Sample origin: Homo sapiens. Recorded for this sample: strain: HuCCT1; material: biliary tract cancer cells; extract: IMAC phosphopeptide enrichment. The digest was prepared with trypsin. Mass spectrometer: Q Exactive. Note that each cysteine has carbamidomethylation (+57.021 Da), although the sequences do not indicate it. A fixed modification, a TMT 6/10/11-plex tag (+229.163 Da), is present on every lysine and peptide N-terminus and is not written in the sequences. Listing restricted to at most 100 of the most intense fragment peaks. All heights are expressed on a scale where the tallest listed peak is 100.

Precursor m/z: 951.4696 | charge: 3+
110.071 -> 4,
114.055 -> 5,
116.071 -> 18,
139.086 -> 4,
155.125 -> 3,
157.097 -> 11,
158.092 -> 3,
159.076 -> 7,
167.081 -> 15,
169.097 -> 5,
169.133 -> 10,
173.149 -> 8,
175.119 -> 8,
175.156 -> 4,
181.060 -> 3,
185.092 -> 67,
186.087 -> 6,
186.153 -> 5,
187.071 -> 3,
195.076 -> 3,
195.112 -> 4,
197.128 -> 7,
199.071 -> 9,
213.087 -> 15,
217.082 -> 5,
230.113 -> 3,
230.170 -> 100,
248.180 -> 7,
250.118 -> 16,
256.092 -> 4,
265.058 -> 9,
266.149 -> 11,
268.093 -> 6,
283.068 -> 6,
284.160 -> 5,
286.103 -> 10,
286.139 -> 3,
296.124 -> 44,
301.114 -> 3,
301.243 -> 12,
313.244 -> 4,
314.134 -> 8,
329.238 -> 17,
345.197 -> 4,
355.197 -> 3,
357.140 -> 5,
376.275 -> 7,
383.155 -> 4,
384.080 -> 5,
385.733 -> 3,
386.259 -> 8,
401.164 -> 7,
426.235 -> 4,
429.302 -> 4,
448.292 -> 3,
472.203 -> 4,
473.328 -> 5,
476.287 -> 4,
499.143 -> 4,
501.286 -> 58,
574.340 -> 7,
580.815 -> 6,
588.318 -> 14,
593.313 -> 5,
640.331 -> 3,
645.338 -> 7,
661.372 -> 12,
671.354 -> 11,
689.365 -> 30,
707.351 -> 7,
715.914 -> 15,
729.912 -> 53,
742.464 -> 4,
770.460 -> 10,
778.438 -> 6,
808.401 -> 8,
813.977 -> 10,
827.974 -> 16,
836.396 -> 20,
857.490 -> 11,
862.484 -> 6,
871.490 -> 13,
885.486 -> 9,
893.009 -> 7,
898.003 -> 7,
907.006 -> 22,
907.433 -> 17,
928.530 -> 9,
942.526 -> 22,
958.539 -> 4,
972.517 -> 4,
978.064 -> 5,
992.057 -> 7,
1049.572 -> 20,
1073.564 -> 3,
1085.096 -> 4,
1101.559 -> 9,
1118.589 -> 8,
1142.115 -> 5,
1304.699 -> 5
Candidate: VGDSTPVSEKPVSAAVDANASES[+79.9663]P (high)
Modifications: phosphorylation on S23
Elemental formula: C112[13C]8H197N28[15N]2O47P
Monoisotopic mass: 2851.3894 Da
Cleavages seen: 21 of 23
Species: Homo sapiens
Measured neutral mass: 2851.387 Da
Peak identities: [(116.07, "y1"), (158.09, "internal AN-CO"), (159.08, "internal SA"), (169.13, "internal PV-CO"), (185.09, "y2-H3PO4"), (186.09, "internal AN"), (187.07, "internal DA"), (197.13, "internal PV"), (199.07, "internal SE-H2O"), (217.08, "internal SE"), (230.11, "internal SAA"), (230.17, "intact tag"), (265.06, "y2-H2O"), (266.15, "internal PVS-H2O"), (283.07, "y2"), (284.16, "internal PVS"), (286.14, "internal STP"), (301.11, "internal DAN"), (301.24, "a1"), (314.13, "y3-H3PO4"), (329.24, "b1"), (355.20, "internal PVSA"), (384.08, "internal SES[+79.9663]"), (386.26, "b2"), (401.16, "y4-H3PO4"), (426.24, "internal PVSAA"), (472.20, "y5-H3PO4"), (499.14, "y4"), (501.29, "b3"), (574.34, "internal SEK"), (588.32, "b4"), (661.37, "a5"), (671.35, "b5-H2O"), (689.37, "b5"), (729.91, "b10^2"), (770.46, "internal PVSEK"), (778.44, "b11^2"), (827.97, "b12^2"), (857.49, "a7"), (862.48, "b13-H2O^2"), (871.49, "b13^2"), (885.49, "b7"), (898.00, "b14-H2O^2"), (907.01, "b14^2"), (942.53, "b15^2"), (972.52, "b8"), (992.06, "b16^2"), (1049.57, "b17^2"), (1073.56, "a9"), (1085.10, "b18^2"), (1101.56, "b9"), (1142.12, "b19^2")]